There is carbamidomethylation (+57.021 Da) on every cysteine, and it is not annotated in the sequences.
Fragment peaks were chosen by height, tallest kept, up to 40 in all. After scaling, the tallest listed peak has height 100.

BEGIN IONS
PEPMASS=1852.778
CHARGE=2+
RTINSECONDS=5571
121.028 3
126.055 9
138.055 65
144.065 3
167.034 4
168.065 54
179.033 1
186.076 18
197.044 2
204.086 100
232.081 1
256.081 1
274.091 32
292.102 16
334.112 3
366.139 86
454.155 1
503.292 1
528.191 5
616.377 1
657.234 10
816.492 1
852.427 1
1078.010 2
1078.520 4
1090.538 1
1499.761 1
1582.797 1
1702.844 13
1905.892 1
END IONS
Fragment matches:
204.086,oxonium HexNAc
366.139,oxonium HexHexNAc
138.055,oxonium HexNAc fragment
168.065,oxonium HexNAc-2H2O
274.091,oxonium NeuAc-H2O
186.076,oxonium HexNAc-H2O
292.102,oxonium NeuAc
1702.844,Y1
657.234,oxonium HexHexNAcNeuAc
528.191,oxonium Hex2HexNAc
144.065,oxonium HexNAc fragment
1905.892,Y2
1499.761,Y0
616.377,y5
816.492,y7
503.292,y4
Candidates:
- CVYN[+2204.7724]FSILTVQR, 90%
Chemical formula: C151H242N24O80S
Explained intensity: 92%
Bonds covered: 3 of 11
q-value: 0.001
Species: Equus caballus
Neutral mass: 3703.541 Da
Residues whose order the peaks leave open: C1-F5, S6-I7, T9-R12

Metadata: Sampled organism(s): Equus caballus. The study compares the protein composition and the site-specific N-glycosylation of four commercial pregnant mare serum gonadotropin (equine chorionic gonadotropin) products by proteomics. Each product is one run, analysed for protein identification and glycopeptides. Conditions of this sample: material: pregnant mare serum gonadotropin product; product: company D. Enzymatic digestion was performed using trypsin. The mass spectrometer was Q Exactive.